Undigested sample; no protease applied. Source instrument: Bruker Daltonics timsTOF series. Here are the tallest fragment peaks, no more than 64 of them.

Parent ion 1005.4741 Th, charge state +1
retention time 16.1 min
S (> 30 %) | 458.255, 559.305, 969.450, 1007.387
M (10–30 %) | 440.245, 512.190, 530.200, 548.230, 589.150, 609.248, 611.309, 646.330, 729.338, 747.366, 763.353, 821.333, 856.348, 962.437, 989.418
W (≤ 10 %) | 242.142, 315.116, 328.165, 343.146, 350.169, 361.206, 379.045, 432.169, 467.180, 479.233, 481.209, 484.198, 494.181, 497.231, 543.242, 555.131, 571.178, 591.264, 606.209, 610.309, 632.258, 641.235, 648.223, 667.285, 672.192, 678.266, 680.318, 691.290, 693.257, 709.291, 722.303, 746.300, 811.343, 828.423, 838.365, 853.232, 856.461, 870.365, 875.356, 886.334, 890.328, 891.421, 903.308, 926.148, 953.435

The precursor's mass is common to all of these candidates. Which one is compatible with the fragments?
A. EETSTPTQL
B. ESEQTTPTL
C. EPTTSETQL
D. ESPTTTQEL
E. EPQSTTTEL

Answer: A, EETSTPTQL. Compare the matched b and y ions: 7 for A, 0 for B, 2 for C, 0 for D and 1 for E.

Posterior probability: 0.99
Annotated peaks: 242.142: y2-H2O | 361.206: y3 | 440.245: y4-H2O | 458.255: y4 | 530.200: b5-H2O | 548.230: b5 | 559.305: y5 | 646.330: y6 | 746.300: b7 | 747.366: y7 | 856.348: b8-H2O